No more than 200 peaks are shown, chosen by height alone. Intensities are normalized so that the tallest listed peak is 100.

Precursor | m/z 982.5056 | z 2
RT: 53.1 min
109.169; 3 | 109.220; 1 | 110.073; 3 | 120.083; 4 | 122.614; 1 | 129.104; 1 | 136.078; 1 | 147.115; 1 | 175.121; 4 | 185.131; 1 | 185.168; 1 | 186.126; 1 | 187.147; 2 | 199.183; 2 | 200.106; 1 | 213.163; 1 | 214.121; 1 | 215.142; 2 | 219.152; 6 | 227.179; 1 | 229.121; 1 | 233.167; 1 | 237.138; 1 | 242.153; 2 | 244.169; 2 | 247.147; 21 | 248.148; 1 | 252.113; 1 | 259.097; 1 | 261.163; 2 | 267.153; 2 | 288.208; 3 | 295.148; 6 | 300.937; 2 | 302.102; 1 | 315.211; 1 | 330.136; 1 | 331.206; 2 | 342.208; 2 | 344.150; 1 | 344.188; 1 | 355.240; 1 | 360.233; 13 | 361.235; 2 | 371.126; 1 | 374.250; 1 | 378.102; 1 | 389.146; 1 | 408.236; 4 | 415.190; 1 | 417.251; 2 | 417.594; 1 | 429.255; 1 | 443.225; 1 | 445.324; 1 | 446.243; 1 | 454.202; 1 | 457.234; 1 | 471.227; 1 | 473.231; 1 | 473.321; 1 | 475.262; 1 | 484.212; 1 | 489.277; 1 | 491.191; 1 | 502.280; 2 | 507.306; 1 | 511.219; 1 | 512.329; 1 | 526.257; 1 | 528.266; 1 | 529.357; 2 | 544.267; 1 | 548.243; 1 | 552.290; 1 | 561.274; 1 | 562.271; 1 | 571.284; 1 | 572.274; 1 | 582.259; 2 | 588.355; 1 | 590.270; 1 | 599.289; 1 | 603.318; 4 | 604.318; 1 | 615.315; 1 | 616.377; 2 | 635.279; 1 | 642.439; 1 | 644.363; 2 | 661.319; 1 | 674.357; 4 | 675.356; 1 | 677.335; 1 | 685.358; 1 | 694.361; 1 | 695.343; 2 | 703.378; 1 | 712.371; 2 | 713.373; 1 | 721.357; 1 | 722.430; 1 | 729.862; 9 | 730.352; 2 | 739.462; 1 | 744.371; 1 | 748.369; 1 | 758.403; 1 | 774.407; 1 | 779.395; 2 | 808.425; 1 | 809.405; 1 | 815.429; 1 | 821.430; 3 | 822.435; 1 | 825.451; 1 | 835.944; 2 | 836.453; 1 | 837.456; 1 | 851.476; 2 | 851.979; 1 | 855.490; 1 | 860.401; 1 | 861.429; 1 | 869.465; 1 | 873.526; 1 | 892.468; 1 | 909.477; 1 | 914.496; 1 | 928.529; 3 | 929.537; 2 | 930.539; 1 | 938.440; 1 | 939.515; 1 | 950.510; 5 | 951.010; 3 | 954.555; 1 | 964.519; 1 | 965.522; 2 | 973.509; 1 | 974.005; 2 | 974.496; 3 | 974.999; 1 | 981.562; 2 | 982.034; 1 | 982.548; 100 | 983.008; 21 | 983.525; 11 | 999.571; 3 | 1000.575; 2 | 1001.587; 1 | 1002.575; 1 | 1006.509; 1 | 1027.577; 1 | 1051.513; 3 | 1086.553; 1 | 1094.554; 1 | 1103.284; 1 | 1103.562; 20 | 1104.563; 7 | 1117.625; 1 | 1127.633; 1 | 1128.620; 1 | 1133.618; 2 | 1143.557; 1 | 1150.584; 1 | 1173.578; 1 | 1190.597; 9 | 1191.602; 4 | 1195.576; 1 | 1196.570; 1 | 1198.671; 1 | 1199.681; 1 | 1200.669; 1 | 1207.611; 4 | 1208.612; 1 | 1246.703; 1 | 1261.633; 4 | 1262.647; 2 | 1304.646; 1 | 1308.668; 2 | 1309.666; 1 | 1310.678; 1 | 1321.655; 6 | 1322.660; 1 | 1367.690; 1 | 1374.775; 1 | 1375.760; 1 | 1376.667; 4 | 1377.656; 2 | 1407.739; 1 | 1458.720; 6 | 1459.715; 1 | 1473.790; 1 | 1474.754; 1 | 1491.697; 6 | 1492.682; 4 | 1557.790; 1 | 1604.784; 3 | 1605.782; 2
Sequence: VFIIDDASPNAFATGNSPK (confidence 0.99)
Formula: C88H134N22O29
Calculated mass: 1962.9687 Da
Matched intensity: 31%
Bond coverage: 15 of 18
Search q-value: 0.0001
Taxon: Leuconostoc gasicomitatum
Neutral mass: 1962.997 Da
What each peak is:
- immonium F, 120.083
- y1-H2O, 129.104
- y1, 147.115
- int. II-CO, 199.183
- a2, 219.152
- int. II, 227.179
- int. ID, 229.121
- int. FI-CO, 233.167
- y2, 244.169
- b2, 247.147
- b2+i, 248.148
- int. FI, 261.163
- int. DDA, 302.102
- y3, 331.206
- int. IID, 342.208
- int. IDD, 344.150
- b3, 360.233
- b3+i, 361.235
- int. FII, 374.250
- int. IDDA, 415.190
- a4, 445.324
- int. IIDD, 457.234
- b4, 473.321
- int. FIID, 489.277
- y11^2, 552.290
- b5, 588.355
- y6, 603.318
- y6+i, 604.318
- y7, 674.357
- y7+i, 675.356
- b6-H2O, 685.358
- b6, 703.378
- b7, 774.407
- y8, 821.430
- y8+i, 822.435
- y9, 892.468
- precursor-H2O^2, 973.509
- precursor-H2O^2+i, 974.005
- y10, 1006.509
- y11, 1103.562
- y11+i, 1104.563
- y12-NH3, 1173.578
- y12, 1190.597
- y12+i, 1191.602
- y13, 1261.633
- y13+i, 1262.647
- y14, 1376.667
- y15, 1491.697
- y16, 1604.784
- y16+i, 1605.782

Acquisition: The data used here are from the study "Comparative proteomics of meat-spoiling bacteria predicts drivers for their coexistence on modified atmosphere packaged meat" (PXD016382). Conditions of this sample: material: bacterial cells; medium: meat simulation medium; time: exponential growth phase. Proteolytic enzyme: trypsin. Recorded with HCD fragmentation (instrument: Q Exactive HF-X).